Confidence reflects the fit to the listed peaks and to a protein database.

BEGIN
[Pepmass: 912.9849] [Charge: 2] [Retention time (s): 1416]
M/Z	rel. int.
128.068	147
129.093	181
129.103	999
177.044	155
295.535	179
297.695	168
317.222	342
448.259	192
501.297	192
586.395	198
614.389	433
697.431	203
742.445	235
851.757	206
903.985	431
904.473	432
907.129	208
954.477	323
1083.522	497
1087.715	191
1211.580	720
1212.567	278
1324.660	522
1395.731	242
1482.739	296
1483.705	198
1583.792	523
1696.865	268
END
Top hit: KITSAIQEYNQTMGIK
Reliability: secure
Mods: none
Monoisotopic mass: 1823.9451 Da
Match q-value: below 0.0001
Protein match: Bacterial extracellular solute-binding protein (DEACI_1310, A0A8S0XVX2)
Species: Acididesulfobacillus acetoxydans
Neutral mass: 1823.955 Da
Stretches of unproven order: S4-A5, Y9-T12, G14-K16
Assigned peaks: 129.103 is y1-H2O; 317.222 is y3; 448.259 is y4; 501.297 is b5; 586.395 is a6; 614.389 is b6; 742.445 is b7; 903.985 is precursor-H2O^2+; 904.473 is precursor-NH3^2+; 954.477 is y8; 1083.522 is y9; 1211.580 is y10; 1324.660 is y11; 1482.739 is y13; 1583.792 is y14; 1696.865 is y15

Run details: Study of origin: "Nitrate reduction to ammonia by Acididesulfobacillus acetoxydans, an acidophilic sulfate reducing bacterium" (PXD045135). Sample source (organism): Acididesulfobacillus acetoxydans. Sample conditions: strain: DSM 29876; material: cells; medium: anoxic basal medium with glycerol and yeast extract; time: mid-exponential phase; treatment: sulfate as electron acceptor (20 mM sulfate). Protein cleavage by trypsin. Run on Orbitrap Exploris 480, fragmented with HCD.